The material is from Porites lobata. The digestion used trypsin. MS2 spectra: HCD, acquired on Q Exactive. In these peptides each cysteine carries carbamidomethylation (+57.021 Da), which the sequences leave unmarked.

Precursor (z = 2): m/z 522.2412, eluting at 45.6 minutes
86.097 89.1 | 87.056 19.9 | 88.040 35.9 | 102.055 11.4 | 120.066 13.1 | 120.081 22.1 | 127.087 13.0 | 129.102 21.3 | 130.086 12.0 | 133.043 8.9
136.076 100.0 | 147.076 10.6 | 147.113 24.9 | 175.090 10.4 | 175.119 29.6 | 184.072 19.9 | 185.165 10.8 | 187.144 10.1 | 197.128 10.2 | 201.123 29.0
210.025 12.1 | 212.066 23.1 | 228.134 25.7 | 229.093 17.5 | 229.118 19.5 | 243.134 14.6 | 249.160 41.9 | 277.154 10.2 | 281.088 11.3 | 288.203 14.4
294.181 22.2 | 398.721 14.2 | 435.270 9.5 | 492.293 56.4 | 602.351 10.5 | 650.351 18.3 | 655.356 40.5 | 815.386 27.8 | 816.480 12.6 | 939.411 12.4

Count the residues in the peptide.
It contains 8 residues.

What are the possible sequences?
NNCYGFIR
Estimated confidence: secure, 99%
Lower-ranked matches: none

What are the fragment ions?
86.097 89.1 immonium L/I | 87.056 19.9 a1 | 88.040 35.9 ? | 102.055 11.4 ? | 120.066 13.1 ? | 120.081 22.1 immonium F | 127.087 13.0 ? | 129.102 21.3 ? | 130.086 12.0 ? | 133.043 8.9 immonium C(cam)
136.076 100.0 immonium Y | 147.076 10.6 ? | 147.113 24.9 ? | 175.090 10.4 ? | 175.119 29.6 y1 | 184.072 19.9 ? | 185.165 10.8 ? | 187.144 10.1 ? | 197.128 10.2 ? | 201.123 29.0 ?
210.025 12.1 ? | 212.066 23.1 b2-NH3 | 228.134 25.7 ? | 229.093 17.5 b2 | 229.118 19.5 ? | 243.134 14.6 ? | 249.160 41.9 ? | 277.154 10.2 ? | 281.088 11.3 ? | 288.203 14.4 y2
294.181 22.2 ? | 398.721 14.2 ? | 435.270 9.5 y3 | 492.293 56.4 y4 | 602.351 10.5 ? | 650.351 18.3 ? | 655.356 40.5 y5 | 815.386 27.8 y6 | 816.480 12.6 ? | 939.411 12.4 ?

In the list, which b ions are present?
b2.

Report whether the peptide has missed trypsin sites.
None were missed.

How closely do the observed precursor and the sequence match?
Expected m/z 522.2400; deviation +2.3 ppm.